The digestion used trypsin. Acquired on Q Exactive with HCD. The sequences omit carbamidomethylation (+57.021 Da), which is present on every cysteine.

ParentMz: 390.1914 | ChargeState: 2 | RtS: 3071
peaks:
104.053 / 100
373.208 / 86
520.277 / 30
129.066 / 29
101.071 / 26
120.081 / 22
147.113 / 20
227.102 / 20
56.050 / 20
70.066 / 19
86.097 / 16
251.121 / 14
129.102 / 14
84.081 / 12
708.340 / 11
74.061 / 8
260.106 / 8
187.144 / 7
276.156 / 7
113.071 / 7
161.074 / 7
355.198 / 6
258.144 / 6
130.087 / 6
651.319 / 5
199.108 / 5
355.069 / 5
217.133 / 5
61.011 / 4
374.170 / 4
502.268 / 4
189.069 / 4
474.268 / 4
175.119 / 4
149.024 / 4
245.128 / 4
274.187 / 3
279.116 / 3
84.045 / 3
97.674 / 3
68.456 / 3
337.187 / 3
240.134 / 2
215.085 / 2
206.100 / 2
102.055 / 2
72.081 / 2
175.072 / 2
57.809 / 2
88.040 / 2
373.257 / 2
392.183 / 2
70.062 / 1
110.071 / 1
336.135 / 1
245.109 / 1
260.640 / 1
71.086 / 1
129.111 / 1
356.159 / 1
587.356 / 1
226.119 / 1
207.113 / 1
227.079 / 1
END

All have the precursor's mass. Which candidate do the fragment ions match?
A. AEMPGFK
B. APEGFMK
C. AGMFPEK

Option C, AGMFPEK. Match counts for b and y ions: 2 for A, 2 for B and 9 for C.

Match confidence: 0.99
Fragment matches:
70.066	immonium P
84.045	immonium E-H2O
84.081	immonium K-NH3
101.071	a2
102.055	immonium E
104.053	immonium M
120.081	immonium F
129.066	b2
129.102	y1-H2O
130.087	y1-NH3
147.113	y1
161.074	int GM-CO
189.069	int GM
199.108	int PE-CO
217.133	int FP-CO
227.102	int PE
245.128	int FP
251.121	int MF-CO
258.144	y2-H2O
260.106	b3
260.640	y4++
276.156	y2
279.116	int MF
336.135	int GMF
355.198	y3-H2O
356.159	int FPE-H2O
373.208	y3
374.170	int FPE
502.268	y4-H2O
520.277	y4
651.319	y5
708.340	y6